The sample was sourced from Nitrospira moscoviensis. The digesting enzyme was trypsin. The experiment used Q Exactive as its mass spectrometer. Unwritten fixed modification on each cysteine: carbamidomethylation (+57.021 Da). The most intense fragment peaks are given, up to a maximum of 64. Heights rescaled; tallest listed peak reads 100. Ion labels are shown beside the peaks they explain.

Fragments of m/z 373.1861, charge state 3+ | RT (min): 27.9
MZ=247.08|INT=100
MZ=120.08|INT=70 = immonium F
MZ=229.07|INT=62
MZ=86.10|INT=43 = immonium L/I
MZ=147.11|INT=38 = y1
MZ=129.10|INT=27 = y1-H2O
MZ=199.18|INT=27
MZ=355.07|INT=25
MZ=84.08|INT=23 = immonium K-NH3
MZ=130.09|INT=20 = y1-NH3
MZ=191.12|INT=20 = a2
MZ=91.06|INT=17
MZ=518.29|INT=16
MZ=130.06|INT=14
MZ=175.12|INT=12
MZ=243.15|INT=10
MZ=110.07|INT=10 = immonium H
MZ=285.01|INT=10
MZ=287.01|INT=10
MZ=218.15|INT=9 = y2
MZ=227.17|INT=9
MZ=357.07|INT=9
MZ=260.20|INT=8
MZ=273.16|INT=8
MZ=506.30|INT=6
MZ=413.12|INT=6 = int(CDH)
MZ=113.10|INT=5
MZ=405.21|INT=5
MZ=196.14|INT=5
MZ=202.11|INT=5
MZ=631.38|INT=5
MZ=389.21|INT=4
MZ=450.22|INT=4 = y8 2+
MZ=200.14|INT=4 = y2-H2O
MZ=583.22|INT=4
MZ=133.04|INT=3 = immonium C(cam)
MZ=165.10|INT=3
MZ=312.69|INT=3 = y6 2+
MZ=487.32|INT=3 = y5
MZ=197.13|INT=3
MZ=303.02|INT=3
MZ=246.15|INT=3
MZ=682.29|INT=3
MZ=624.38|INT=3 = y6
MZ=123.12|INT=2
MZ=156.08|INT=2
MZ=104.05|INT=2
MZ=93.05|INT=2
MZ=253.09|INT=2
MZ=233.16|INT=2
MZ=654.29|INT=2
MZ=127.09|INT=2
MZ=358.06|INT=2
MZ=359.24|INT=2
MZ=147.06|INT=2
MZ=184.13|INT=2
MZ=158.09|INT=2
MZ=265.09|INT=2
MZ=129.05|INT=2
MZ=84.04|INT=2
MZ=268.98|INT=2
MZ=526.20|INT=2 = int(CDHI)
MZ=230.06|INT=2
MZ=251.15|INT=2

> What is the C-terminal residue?
Lysine (K)

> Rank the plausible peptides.
AFCDHIGVAK
Probability: 99%

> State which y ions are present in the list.
y1, y2, y5, y6 and y8.